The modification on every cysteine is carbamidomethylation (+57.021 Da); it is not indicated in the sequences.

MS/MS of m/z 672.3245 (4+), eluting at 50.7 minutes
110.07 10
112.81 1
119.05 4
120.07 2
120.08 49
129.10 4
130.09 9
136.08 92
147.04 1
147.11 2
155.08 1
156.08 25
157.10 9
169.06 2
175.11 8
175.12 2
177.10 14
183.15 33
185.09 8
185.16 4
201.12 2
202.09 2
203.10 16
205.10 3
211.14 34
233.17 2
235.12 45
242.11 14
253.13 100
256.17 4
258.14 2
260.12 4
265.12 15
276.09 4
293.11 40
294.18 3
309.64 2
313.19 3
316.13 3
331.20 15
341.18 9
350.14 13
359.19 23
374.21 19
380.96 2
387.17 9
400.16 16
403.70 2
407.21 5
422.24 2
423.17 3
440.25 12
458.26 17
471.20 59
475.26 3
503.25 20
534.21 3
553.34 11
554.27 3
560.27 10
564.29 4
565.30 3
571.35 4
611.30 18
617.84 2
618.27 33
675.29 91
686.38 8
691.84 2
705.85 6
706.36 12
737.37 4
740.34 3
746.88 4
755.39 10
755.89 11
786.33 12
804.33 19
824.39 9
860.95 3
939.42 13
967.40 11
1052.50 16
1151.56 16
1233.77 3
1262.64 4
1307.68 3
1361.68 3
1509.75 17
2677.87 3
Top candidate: TTGVVLDSGDGVTHAVPIYEGFAM[+15.9949]PH, probability 99%
PTMs: oxidation on M24 | Precursor error: -2.1 ppm | Neutral mass: 2685.269 Da | Residues the ladder does not order: S8-A15, P17-I18
Peak annotations:
110.07  Imm-H
120.08  Imm-F
129.10  int(GV-CO)
136.08  Imm-Y
156.08  y1
157.10  int(GV)
175.11  a2
177.10  int(GF-CO)
183.15  int(PI-CO)
185.09  b2-H2O
201.12  int(VT)
203.10  b2
205.10  int(GF)
211.14  int(PI)
235.12  y2-H2O
242.11  b3-H2O
253.13  y2
256.17  int(GVV)
258.14  int(TGV)
260.12  b3
265.12  int(YE-CO)
293.11  int(YE)
309.64  y5 2+
331.20  a4
341.18  b4-H2O
350.14  int(YEG)
359.19  b4
374.21  int(PIY)
400.16  y3
407.21  y4-CH4SO
423.17  int(GFAM[+15.9949])
440.25  b5-H2O
458.26  b5
471.20  y4
503.25  int(PIYE)
553.34  b6-H2O
554.27  y5-CH4SO
560.27  int(PIYEG)
571.35  b6
611.30  y6-CH4SO
618.27  y5
675.29  y6
686.38  b7
705.85  b15 2+
740.34  y7-CH4SO
755.39  b16 2+
755.89  b16 2+ isotope
786.33  y7-H2O
804.33  y7
967.40  y8
1509.75  b16

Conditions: The biological source of the sample is Homo sapiens. Fragmentation = HCD.